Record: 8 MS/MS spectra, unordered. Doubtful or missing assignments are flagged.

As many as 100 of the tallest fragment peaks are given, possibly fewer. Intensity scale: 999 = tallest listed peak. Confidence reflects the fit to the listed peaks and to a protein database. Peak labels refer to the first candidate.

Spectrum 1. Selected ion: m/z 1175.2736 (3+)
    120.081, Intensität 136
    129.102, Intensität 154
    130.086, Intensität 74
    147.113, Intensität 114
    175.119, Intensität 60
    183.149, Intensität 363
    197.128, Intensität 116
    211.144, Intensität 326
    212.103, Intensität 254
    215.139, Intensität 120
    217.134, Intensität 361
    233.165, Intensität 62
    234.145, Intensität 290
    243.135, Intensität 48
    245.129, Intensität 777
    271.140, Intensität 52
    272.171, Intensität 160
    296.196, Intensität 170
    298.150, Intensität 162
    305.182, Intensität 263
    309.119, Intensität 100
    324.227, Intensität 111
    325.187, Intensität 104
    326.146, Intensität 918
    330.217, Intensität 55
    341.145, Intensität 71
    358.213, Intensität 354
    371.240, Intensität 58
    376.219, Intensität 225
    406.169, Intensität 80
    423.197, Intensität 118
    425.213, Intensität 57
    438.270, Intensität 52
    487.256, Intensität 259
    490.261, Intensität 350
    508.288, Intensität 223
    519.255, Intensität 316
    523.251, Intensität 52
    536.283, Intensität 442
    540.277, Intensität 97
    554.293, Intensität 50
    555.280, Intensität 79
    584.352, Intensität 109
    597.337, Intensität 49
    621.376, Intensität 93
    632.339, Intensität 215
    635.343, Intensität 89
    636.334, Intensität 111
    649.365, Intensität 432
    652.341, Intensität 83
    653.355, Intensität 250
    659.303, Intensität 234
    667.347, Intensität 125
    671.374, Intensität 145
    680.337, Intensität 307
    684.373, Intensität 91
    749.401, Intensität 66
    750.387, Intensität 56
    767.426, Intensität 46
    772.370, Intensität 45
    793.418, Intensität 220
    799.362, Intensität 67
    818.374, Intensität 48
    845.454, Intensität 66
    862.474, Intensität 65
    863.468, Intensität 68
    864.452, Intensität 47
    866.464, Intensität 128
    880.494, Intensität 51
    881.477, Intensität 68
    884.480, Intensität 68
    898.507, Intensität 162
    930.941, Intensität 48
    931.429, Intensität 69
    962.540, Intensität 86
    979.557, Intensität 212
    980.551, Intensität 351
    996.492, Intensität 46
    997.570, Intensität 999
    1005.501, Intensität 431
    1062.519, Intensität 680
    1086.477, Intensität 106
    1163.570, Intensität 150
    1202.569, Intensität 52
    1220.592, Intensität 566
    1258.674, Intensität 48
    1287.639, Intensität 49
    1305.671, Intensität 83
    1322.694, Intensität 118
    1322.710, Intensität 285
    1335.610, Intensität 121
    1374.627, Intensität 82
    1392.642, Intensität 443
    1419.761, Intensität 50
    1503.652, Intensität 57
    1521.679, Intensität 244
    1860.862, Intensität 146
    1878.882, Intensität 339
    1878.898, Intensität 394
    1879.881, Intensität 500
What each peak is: y_1 +K = 147.113; y_2 +S = 234.145; y_3 +A = 305.182; y_4 +A = 376.219; y_5 +N = 490.261; y_6 +W[Trp->Kynurenin] = 680.337; y_7 +I = 793.418; y_9 +PD = 1005.501; y_10 +G = 1062.519; y_11 +T = 1163.570; y_12 +G = 1220.592; y_13 +D = 1335.610; y_14 +G = 1392.642; y_15 +E = 1521.679; y_18 +PFI = 1878.882; y_19++ +I = 996.492; b_2 +IT = 215.139; b_7 = 671.374; b_9 +LN = 898.507; b_10 +V = 997.570; b_13 +PNN = 1322.710; b_14 +P = 1419.761; y_1-H2O = 129.102; y_1-NH3 = 130.086; y_4-H2O = 358.213; y_10-NH3++ = 523.251; y_13-H2O++ = 659.303; y_14-H2O = 1374.627; y_18-H2O = 1860.862; y_18-H2O++ = 930.941; y_18-NH3++ = 931.429; b_2-H2O = 197.128; b_3-H2O = 296.196; b_6-H2O = 554.293; b_6-NH3 = 555.280; b_8-NH3 = 767.426; b_9-H2O = 880.494; b_9-NH3 = 881.477; b_10-H2O = 979.557; b_10-NH3 = 980.551; b_13-NH3 = 1305.671; int(PI-CO) = 183.149; int(PI) = 211.144; int(PN) = 212.103; int(PF-CO) = 217.134; int(IE) = 243.135; int(PF) = 245.129; int(NGV) = 271.140; int(PII) = 324.227; int(NPI) = 325.187; int(PNN) = 326.146; int(PNNP) = 423.197; int(NVPN) = 425.213; int(NPII) = 438.270; int(PFIE) = 487.256; int(PNNPI) = 536.283; int(PNNPII) = 649.365; imm(F) = 120.081; y_18 isotope = 1879.881
Possible identities: {"ITVSNGVLNVPNNPIIPFIEGDGTGPDIW[Trp->Kynurenin]NAASK": "90%"}
Calculated monoisotopic mass: 3522.7995 Da
Cleavages seen: 22 of 33
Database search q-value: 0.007

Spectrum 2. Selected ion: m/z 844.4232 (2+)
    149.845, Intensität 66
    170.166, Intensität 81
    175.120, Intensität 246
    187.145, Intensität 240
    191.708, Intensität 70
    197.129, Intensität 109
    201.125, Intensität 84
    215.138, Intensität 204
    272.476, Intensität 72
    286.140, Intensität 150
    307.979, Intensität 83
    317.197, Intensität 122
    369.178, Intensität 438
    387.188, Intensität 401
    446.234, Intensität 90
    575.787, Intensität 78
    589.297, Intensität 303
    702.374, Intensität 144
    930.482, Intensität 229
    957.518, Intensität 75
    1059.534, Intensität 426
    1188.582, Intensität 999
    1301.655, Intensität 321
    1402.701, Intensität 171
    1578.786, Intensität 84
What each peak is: y_1 +R = 175.120; y_3 +AA = 317.197; y_4 +E = 446.234; y_5 +E[Methyl] = 589.297; y_6 +I = 702.374; y_8 +DL = 930.482; y_9 +E = 1059.534; y_10 +E = 1188.582; y_11 +I = 1301.655; y_12 +T = 1402.701; b_3 +GDI = 286.140; b_4 +T = 387.188; b_4-H2O = 369.178; int(IT-CO) = 187.145; int(IT-H2O) = 197.129; int(IT) = 215.138
Possible identities: {"GDITIEEDLIE[Methyl]EAAR": "85%", "GDITIEEDLIEE[Methyl]AAR": "5%"}
Too few site-determining ions to place the modification firmly.
Calculated monoisotopic mass: 1686.8312 Da
Cleavages seen: 10 of 14
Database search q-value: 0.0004

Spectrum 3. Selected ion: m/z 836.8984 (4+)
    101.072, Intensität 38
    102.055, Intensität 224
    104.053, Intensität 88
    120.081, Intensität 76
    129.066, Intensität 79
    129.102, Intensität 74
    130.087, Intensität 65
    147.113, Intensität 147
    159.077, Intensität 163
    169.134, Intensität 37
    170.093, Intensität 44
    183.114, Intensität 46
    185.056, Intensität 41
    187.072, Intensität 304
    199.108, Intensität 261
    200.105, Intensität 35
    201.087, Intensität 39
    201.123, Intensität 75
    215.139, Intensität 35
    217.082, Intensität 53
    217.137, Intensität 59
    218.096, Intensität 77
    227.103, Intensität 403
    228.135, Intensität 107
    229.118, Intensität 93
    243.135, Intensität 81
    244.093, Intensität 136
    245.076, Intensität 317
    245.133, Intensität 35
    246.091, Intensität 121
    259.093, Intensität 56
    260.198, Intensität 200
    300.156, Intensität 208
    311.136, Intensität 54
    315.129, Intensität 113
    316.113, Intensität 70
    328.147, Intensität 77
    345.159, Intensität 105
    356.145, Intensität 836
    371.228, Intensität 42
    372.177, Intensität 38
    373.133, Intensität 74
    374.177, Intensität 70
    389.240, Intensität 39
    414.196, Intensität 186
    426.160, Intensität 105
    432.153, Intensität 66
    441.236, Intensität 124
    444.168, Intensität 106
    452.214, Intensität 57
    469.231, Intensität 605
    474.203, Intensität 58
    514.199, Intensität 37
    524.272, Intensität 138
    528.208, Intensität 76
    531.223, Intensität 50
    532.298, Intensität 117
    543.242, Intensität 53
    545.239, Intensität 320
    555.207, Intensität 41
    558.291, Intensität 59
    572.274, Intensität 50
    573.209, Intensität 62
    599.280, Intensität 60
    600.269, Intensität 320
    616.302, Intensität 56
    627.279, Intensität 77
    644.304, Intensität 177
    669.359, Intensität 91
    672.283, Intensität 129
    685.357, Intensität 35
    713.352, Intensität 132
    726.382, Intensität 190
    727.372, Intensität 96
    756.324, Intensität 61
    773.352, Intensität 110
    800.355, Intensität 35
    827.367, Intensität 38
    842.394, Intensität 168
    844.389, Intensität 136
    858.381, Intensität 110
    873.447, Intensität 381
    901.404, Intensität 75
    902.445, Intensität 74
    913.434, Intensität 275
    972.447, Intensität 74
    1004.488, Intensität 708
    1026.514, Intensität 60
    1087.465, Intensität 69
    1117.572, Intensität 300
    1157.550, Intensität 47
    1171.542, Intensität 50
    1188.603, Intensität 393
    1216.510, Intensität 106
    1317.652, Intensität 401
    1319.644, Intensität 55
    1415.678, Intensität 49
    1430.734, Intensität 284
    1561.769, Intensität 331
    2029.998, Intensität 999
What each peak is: y_1 +K = 147.113; y_2 +I = 260.198; y_3 +E = 389.240; y_4 +E[Methyl] = 532.298; y_5 +H = 669.359; y_6 +G = 726.382; y_7 +F = 873.447; y_8 +M = 1004.488; y_9 +I = 1117.572; y_10 +A = 1188.603; y_11 +E = 1317.652; y_12 +L = 1430.734; y_13 +M = 1561.769; y_17 = 2029.998; b_2 +DA = 187.072; b_3 +I = 300.156; b_4 +N = 414.196; b_5 +M = 545.239; b_6 +V = 644.304; b_7 +E = 773.352; b_8 +A = 844.389; b_9 +G = 901.404; b_10 +A = 972.447; b_11 +D = 1087.465; b_12 +E = 1216.510; y_1-H2O = 129.102; y_1-NH3 = 130.087; y_3-H2O = 371.228; b_5-NH3 = 528.208; b_6-NH3 = 627.279; b_7-NH3 = 756.324; b_8-NH3 = 827.367; a_2 = 159.077; int(AG-CO) = 101.072; int(AG) = 129.066; int(PE-CO) = 199.108; int(AGA) = 200.105; int(EA) = 201.087; int(VE-CO) = 201.123; int(EI-CO) = 215.139; int(DE-CO) = 217.082; int(IM-CO) = 217.137; int(NM-CO) = 218.096; int(PE) = 227.103; int(IN) = 228.135; int(VE) = 229.118; int(EI) = 243.135; int(GAD) = 244.093; int(DE) = 245.076; int(IM) = 245.133; int(NM) = 246.091; int(EE) = 259.093; int(AGAD) = 315.129; int(ADE) = 316.113; int(NMV) = 345.159; int(PEE) = 356.145; int(EEI) = 372.177; int(GADE) = 373.133; int(EIM) = 374.177; int(PEEI) = 469.231; int(NMVE) = 474.203; int(PEEIM) = 600.269; int(PEEIML) = 713.352; imm(E) = 102.055; imm(M) = 104.053; imm(F) = 120.081
Possible identities: {"DAINMVEAGADEVPEEIMLEAIMFGHE[Methyl]EIK": "85%"}
Calculated monoisotopic mass: 3343.5662 Da
Cleavages seen: 25 of 29
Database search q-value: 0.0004

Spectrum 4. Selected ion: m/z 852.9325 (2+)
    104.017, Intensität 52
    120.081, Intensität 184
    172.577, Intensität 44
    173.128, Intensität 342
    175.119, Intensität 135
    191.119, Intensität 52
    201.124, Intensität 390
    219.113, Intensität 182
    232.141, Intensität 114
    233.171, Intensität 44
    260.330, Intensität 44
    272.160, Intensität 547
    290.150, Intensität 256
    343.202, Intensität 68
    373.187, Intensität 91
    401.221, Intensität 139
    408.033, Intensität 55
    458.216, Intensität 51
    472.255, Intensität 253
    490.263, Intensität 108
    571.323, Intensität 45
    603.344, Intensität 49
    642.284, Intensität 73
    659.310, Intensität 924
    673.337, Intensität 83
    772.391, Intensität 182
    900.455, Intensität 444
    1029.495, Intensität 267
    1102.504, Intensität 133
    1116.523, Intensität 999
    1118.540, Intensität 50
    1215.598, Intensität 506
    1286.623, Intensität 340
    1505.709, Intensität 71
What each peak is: no assignments
Possible identities: unidentified

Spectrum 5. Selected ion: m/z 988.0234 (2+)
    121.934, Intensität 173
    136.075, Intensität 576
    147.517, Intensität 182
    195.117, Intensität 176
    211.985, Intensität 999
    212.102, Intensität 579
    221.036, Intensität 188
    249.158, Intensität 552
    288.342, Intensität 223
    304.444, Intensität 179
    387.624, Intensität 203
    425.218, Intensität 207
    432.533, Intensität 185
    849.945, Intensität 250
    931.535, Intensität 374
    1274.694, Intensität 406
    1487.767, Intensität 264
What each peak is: y_8 = 931.535; y_11 +VED = 1274.694; y_14 +GGV = 1487.767; y_16++ +PN = 849.945; a_2 = 249.158; int(PN) = 212.102; imm(Y) = 136.075
Possible identities: {"LYPNGGVVEDE[Methyl]VTLQSIK": "20%", "LYPNGGVVE[Methyl]DEVTLQSIK": "10%"}
Too few site-determining ions to place the modification firmly.

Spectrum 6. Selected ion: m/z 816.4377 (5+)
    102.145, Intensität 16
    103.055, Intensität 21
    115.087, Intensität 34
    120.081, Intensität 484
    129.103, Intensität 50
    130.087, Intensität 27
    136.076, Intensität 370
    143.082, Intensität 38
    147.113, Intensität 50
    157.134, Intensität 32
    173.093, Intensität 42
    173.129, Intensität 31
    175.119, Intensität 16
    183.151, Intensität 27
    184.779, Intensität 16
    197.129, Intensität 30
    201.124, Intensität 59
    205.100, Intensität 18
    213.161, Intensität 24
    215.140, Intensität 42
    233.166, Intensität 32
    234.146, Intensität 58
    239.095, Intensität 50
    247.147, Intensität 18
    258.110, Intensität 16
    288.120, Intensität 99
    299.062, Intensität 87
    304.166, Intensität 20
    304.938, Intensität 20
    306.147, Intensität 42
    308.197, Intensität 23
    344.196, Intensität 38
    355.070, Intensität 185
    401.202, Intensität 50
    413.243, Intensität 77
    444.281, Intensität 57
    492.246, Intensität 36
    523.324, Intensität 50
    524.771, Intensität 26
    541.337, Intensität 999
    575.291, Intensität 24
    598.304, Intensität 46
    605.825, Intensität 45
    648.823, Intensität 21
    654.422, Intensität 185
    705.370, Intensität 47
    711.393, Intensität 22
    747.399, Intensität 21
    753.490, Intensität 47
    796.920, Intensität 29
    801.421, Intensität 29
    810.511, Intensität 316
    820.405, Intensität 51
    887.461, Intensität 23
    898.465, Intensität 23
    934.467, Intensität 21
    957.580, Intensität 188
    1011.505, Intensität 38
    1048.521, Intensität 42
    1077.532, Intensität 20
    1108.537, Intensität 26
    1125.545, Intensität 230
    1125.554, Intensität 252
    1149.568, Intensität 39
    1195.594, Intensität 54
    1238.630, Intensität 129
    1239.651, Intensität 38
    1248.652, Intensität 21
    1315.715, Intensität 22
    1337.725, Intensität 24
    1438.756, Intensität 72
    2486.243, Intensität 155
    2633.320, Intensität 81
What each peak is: y_1 +K = 147.113; y_2 +S = 234.146; y_4 +PI = 444.281; y_5 +P = 541.337; y_6 +L = 654.422; y_7 +V = 753.490; y_8 +G = 810.511; y_9 +F = 957.580; b_2 +AA = 143.082; b_3 +Y = 306.147; b_9 = 1011.505; b_10 +N = 1125.554; b_11 +I = 1238.630; b_13 +VT = 1438.756; y_1-H2O = 129.103; y_1-NH3 = 130.087; y_5-H2O = 523.324; b_10-NH3 = 1108.537; a_2 = 115.087; int(TA) = 173.093; int(VT-CO) = 173.129; int(LT-H2O) = 197.129; int(VT) = 201.124; int(FG) = 205.100; int(IV) = 213.161; int(LT) = 215.140; int(VF) = 247.147; int(ADA) = 258.110; int(TAD) = 288.120; int(FGV) = 304.166; int(LPP) = 308.197; int(LTAD) = 401.202; imm(F) = 120.081; imm(Y) = 136.076
Possible identities: {"AAYPIHMINNIVTPSM[Oxidation]AGHPSAIVFLTADAFGVLPPISK isolated at M+1": "75%", "AAYPIHMINNIVTPSMAGH[Oxidation]PSAIVFLTADAFGVLPPISK isolated at M+1": "10%"}
Too few site-determining ions to place the modification firmly.

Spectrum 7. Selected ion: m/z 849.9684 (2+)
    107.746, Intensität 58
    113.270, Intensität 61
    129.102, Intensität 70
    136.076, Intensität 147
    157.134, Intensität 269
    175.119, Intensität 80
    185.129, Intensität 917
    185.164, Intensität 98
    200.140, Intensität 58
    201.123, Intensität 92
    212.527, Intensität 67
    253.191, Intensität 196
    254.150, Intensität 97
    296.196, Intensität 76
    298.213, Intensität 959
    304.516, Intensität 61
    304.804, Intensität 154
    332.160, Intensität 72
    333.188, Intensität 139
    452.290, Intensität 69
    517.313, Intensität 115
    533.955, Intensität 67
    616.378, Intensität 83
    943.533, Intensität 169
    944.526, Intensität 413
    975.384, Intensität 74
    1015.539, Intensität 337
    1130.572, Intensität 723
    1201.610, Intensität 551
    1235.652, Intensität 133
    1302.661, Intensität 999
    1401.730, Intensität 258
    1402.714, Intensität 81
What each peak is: y_1 +R = 175.119; y_3 +SA = 333.188; y_5 +AL = 517.313; y_6 +V = 616.378; y_9 +NE[Methyl]A = 944.526; y_10 +A = 1015.539; y_11 +D = 1130.572; y_12 +A = 1201.610; y_13 +T = 1302.661; y_14 +V = 1401.730; b_2 +AL = 185.129; b_3 +I = 298.213; b_13-H2O = 1235.652; a_2 = 157.134; int(VT) = 201.123
Possible identities: {"ALIVTADANE[Methyl]AVALSAR": "85%"}
Calculated monoisotopic mass: 1697.9312 Da
Cleavages seen: 11 of 16
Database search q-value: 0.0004

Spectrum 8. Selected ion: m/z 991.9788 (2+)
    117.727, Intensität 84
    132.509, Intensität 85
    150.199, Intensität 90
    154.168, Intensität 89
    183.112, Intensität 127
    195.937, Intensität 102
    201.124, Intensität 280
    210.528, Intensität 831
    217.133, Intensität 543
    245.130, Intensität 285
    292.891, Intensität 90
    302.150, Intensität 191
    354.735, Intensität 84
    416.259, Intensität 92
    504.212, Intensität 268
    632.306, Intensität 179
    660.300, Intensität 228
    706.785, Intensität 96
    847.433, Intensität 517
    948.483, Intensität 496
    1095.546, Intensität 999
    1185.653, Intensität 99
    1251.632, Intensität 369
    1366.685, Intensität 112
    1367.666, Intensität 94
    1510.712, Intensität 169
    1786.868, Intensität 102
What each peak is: y_7 = 847.433; y_8 +T = 948.483; y_9 +F = 1095.546; y_11 +GV = 1251.632; y_12 +D = 1366.685; y_14 +GS = 1510.712; a_2 = 201.124; int(PF-CO) = 217.133; int(PF) = 245.130; int(PFG) = 302.150; int(PFGSD) = 504.212
Possible identities: {"EVPFGSDGVFTPE[Methyl]GFVER": "20%", "EVPFGSDGVFTPEGFVE[Methyl]R": "15%"}
Too few site-determining ions to place the modification firmly.

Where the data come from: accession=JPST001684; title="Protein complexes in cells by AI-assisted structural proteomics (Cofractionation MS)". The sample under study is from Bacillus subtilis subsp. subtilis str. 168. Proteolytic enzyme: trypsin. Instrument used: Q Exactive.